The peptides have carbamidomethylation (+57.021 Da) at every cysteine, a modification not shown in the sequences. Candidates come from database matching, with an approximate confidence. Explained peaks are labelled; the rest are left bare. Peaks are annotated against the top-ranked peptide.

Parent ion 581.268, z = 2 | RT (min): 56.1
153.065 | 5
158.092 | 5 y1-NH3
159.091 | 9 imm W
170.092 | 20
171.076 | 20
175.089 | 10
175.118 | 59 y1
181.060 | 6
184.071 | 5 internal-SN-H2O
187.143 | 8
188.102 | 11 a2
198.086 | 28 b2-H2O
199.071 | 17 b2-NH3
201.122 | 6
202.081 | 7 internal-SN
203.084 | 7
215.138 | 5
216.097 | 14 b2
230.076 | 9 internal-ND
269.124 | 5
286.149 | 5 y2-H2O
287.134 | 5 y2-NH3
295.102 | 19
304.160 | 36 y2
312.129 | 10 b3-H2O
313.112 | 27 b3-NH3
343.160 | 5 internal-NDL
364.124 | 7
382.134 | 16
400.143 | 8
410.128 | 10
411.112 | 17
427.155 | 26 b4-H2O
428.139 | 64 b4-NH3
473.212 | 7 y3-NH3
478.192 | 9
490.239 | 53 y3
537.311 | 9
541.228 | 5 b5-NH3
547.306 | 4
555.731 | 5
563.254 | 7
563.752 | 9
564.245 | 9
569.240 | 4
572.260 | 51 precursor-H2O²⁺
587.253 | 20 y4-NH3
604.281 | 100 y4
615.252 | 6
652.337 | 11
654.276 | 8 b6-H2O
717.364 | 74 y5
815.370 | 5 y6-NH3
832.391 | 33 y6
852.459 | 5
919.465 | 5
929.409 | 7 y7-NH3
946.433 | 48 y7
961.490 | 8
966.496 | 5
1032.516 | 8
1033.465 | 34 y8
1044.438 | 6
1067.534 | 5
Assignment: QSNDLNWER
Chance of being right: 0.99
Runners-up: none
Explained intensity: 73%
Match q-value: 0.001
Measured neutral mass: 1160.521 Da

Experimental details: The digestion used trypsin. The peptides were measured on Q Exactive.